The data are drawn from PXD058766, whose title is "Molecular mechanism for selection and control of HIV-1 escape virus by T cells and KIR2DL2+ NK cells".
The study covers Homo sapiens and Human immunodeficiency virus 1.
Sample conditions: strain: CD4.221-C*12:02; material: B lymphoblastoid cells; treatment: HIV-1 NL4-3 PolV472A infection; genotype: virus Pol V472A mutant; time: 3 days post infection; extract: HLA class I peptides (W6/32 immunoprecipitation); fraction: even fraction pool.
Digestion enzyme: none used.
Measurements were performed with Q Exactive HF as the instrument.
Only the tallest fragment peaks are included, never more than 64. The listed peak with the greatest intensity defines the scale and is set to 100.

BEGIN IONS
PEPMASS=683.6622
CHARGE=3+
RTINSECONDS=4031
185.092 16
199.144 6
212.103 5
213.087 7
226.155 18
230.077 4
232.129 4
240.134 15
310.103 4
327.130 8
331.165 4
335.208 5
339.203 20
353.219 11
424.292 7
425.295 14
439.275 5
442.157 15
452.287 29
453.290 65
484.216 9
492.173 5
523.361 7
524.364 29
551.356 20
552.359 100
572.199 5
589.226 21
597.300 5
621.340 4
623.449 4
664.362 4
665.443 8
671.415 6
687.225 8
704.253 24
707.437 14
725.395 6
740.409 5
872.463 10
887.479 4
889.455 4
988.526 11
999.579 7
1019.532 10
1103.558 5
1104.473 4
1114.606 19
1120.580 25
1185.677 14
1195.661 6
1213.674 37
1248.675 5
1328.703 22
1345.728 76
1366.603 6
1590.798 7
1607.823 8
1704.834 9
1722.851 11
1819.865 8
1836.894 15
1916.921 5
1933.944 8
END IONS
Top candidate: DPNDFDPKTFFKLHDVN - 99%
Formula: C94H133N23O29; Theoretical neutral mass: 2047.9640 Da; Matched intensity: 45%; Bond coverage: 15 of 16; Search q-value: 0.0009; Protein: Nucleobindin-2 (NUCB2, P80303); Location: 240-256; Taxon: Homo sapiens; Neutral mass: 2047.965 Da; Stretches of unproven order: H14-D15
Matched peaks: 1345.728 y11; 1120.580 y9; 704.253 b6; 1328.703 y11-NH3; 589.226 b5; 226.155 internal PK; 185.092 a2; 442.157 b4; 1836.894 y15; 1722.851 y14; 1019.532 y8; 872.463 y7; 484.216 y4; 1704.834 y14-H2O; 327.130 b3; 687.225 b6-NH3; 1607.823 y13; 1933.944 y16; 1819.865 y15-NH3; 213.087 b2; 1590.798 y13-NH3; 725.395 y6; 1916.921 b16; 597.300 y5; 1103.558 y9-NH3; 492.173 internal NDFD; 212.103 internal PN; 572.199 b5-NH3; 1248.675 y10; 230.077 internal ND; 621.340 internal PKTFF; 664.362 y11-H2O++; 232.129 y2; 310.103 b3-NH3